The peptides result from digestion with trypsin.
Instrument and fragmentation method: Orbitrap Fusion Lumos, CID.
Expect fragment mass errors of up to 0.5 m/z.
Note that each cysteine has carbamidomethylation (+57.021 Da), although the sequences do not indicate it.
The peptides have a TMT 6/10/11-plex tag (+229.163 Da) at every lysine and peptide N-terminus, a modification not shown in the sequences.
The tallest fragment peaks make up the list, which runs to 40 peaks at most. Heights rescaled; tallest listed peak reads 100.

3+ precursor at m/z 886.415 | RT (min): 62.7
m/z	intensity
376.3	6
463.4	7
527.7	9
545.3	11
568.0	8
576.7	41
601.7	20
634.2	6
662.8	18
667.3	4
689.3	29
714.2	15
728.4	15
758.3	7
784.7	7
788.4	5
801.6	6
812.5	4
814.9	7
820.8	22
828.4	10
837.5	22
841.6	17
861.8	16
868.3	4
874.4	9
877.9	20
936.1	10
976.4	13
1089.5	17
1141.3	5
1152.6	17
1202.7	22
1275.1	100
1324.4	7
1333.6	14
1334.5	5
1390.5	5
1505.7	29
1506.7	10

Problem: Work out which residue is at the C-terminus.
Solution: Lysine (K).

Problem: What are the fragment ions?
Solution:
376.3 y1 +K
463.4 y2 +S
689.3 y4 +PE
1152.6 y8
576.7 y8++
634.2 y9++ +D
1324.4 y10 +G
662.8 y10++
728.4 y11++ +M
784.7 y12++ +I
841.6 y13++ +I
976.4 b7
1089.5 b8 +I
545.3 b8++
1202.7 b9 +I
1333.6 b10 +M
667.3 b10++
1390.5 b11 +G
1505.7 b12 +D
837.5 b14++ +PA
758.3 y5-H3PO4
527.7 y8-H3PO4++
828.4 b14-H2O++
936.1 b16-H3PO4++
1334.5 b10 13C
1506.7 b12 13C

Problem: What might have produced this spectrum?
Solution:
1. QESSGEEIIMGDPAQS(ph)PESK (confidence 0.99)